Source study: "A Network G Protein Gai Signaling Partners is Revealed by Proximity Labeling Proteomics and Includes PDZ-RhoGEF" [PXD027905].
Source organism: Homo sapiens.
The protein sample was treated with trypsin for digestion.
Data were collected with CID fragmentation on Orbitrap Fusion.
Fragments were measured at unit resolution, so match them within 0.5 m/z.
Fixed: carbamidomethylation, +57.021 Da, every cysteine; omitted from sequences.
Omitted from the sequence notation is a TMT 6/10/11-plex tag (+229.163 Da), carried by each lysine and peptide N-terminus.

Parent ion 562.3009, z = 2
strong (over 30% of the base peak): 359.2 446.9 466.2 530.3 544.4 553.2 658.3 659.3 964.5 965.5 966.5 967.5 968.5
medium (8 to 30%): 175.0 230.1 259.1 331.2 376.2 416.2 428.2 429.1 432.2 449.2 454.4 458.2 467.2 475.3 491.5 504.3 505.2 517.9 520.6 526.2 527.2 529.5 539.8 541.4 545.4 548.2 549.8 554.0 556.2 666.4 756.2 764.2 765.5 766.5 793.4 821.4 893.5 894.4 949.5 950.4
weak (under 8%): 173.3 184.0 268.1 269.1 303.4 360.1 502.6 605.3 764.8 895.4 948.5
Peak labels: 175.0 [y1], 303.4 [y2], 466.2 [y3], 666.4 [y5], 765.5 [y6], 359.2 [b1], 458.2 [b2], 658.3 [b4], 821.4 [b5], 949.5 [b6], 449.2 [y3-NH3], 331.2 [a1], 793.4 [a5], 553.2 [prec-H2O(2+)], 360.1 [b1 iso1], 467.2 [y3 iso1], 659.3 [b4 iso1], 766.5 [y6 iso1], 950.4 [b6 iso1]
Proposed peptide: EVAEYQR - 99%
Mods: only the fixed ones; Chemical formula: C46[13C]4H79N12[15N]O16; Theoretical neutral mass: 1122.5872 Da; Matched intensity: 38%; Cleavages seen: 5 of 6; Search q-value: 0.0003; From protein: Pleckstrin homology-like domain family B member 2 (PHLDB2, Q86SQ0); Location: 750-756; Protein's organism: Homo sapiens; Order not fixed by the main ion series: A3-E4